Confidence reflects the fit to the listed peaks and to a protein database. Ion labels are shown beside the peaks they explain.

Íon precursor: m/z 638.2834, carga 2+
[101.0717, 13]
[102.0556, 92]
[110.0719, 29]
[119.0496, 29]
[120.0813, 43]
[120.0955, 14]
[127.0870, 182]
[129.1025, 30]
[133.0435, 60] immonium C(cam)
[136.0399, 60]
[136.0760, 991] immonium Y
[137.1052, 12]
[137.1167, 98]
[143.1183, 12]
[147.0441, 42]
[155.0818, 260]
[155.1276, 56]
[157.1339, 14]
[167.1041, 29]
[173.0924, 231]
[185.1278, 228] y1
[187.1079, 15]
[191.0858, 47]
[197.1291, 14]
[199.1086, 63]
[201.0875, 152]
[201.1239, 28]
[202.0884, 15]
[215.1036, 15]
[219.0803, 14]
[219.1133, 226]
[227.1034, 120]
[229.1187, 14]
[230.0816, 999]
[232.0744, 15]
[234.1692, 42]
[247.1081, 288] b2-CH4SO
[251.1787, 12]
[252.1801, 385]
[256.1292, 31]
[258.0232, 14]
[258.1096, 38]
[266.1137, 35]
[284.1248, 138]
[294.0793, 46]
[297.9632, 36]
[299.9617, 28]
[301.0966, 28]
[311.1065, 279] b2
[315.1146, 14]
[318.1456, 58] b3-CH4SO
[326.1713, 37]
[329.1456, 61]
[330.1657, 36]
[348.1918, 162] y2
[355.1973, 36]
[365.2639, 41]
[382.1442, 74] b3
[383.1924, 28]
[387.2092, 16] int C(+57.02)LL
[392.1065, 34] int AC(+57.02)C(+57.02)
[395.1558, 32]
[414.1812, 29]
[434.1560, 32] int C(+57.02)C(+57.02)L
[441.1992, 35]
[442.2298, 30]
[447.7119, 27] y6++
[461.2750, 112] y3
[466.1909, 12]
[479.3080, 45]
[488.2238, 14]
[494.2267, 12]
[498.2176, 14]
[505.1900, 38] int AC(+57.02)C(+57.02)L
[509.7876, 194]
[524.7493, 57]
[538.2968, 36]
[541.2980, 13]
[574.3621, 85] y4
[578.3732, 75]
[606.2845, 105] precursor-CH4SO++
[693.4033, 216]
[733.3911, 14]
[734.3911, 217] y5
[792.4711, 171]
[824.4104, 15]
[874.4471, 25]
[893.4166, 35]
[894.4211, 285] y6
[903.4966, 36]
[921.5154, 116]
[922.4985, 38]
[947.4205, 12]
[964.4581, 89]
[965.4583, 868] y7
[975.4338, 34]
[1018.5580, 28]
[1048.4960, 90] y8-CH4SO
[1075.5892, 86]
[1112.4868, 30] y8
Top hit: YM(+15.99)AC(+57.02)C(+57.02)LLYR(+10.01)
Match confidence: confident
Other contenders: none found
Modified residues: oxidation on M2, carbamidomethylation on C4, carbamidomethylation on C5 and a heavy SILAC label on R9; Formula: C48[13C]6H84N10[15N]4O15S3; Theoretical neutral mass: 1274.5485 Da; Precursor mass error: +2.9 ppm; Backbone bonds with an ion: 8 of 8; Observed mass: 1274.552 Da; Order not shown by the fragments: none

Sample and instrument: Recorded for this sample: organism: Homo sapiens; hepatitis C virus; strain: Huh7.5; material: cell lysate streptavidin pull-down; extract: biotinylated proteins, streptavidin enrichment, in-gel trypsin digest. The digesting enzyme was trypsin. Measured on Q Exactive (HCD).